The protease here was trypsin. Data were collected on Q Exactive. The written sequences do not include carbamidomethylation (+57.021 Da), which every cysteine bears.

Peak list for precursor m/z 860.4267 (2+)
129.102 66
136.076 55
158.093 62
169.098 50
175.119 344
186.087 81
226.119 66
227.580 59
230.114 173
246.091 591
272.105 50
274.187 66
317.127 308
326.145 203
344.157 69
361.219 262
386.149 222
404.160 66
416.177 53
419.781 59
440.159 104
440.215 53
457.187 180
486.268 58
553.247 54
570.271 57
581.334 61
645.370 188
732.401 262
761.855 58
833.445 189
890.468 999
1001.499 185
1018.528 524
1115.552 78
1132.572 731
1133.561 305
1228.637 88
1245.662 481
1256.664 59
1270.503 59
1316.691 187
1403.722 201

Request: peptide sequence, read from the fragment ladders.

Precursor: m/z 860.4267; charge: 2+; neutral mass: 1718.839 Da.

Starting from water plus a proton (19.018), the y series reads from the C-terminus:
y1 175.119: +156.101 = R
y2 274.187: +99.068 = V
y3 361.219: +87.032 = S
y? 645.370: +284.151 = possibly Q + R (order not shown)
y? 732.401: +87.031 = S
y? 833.445: +101.044 = T
y? 890.468: +57.023 = G
y? 1018.528: +128.060 = Q
y? 1132.572: +114.044 = N
y? 1245.662: +113.090 = L/I
y? 1316.691: +71.029 = A
y? 1403.722: +87.031 = S
Final y -> MH+: 316.12 = possibly C(+57.02) + R (order not shown)

b series read N-terminus first; origin at a proton (1.007):
b2 246.091: +245.084 = possibly M + N (order not shown)
b3 317.127: +71.036 = A
b4 404.160: +87.033 = S

Sequence with mass gaps: [245.084]ASALNQGTS[284.151]SVR. I and L are not distinguished.

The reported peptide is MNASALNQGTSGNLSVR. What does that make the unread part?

- MN: calculated 245.083, observed 245.084
- GNL: calculated 284.148, observed 284.151
Its calculated mass is 1718.837 Da, and the precursor gives 1718.839.

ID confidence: 99%
Annotation: 890.468 -> y9, 1132.572 -> y11, 246.091 -> b2, 1018.528 -> y10, 1245.662 -> y12, 175.119 -> y1, 317.127 -> b3, 361.219 -> y3, 732.401 -> y7, 386.149 -> b4-H2O, 1403.722 -> y14, 833.445 -> y8, 645.370 -> y6, 1316.691 -> y13, 1001.499 -> y10-NH3, 457.187 -> b5-H2O, 230.114 -> internal ASA, 1228.637 -> y12-NH3, 186.087 -> internal NA, 1115.552 -> y11-NH3, 344.157 -> internal NASA, 404.160 -> b4, 274.187 -> y2, 158.093 -> y1-NH3, 570.271 -> b6-H2O